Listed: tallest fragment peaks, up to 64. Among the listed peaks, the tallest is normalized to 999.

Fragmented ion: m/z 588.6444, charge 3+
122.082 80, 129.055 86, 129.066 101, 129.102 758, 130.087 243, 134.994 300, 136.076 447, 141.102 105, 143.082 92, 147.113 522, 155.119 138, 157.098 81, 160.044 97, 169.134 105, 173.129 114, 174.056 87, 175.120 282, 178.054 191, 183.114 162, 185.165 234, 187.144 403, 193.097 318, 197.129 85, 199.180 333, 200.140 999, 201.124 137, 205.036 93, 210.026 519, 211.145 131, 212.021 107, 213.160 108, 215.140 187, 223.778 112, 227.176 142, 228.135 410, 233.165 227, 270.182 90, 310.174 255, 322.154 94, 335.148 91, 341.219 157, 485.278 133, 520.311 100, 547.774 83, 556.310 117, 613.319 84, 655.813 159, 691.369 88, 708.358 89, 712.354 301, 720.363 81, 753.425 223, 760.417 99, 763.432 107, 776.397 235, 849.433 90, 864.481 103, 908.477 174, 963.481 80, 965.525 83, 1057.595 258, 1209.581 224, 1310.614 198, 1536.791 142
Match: NLILTDGENENKLYK
Certainty: 0.99
Lower-ranked matches: none found
Mods: none
Molecular formula: C77H126N20O27
Monoisotopic mass: 1762.9101 Da
Precursor error: +0.7 ppm
Explained intensity: 41%
Bond coverage: 8 of 14
Source protein: Vacuolar import and degradation protein 27 (VID27, P40157)
Organism: Saccharomyces cerevisiae
Identified fragments:
y1-H2O: 129.102
y1-NH3: 130.087
Imm-Y: 136.076
y1: 147.113
a2: 200.140
b2: 228.135
y2: 310.174
b3: 341.219
y9(2+): 547.774
y11(2+): 655.813
y12(2+): 712.354
y7: 908.477
y10: 1209.581
y11: 1310.614
y13: 1536.791

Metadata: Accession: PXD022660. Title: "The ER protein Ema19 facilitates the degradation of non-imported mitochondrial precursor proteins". Species listed for the study: Chlamydomonas reinhardtii and Saccharomyces cerevisiae. The sample: material: cell lysate; medium: full medium with 2% glucose; extract: GFP-Trap co-immunoprecipitation, on-bead tryptic digest. The proteins were cleaved with trypsin. MS instrument: Q Exactive HF. Fragment m/z values are singly charged equivalents where a charge could be assigned, and as recorded otherwise.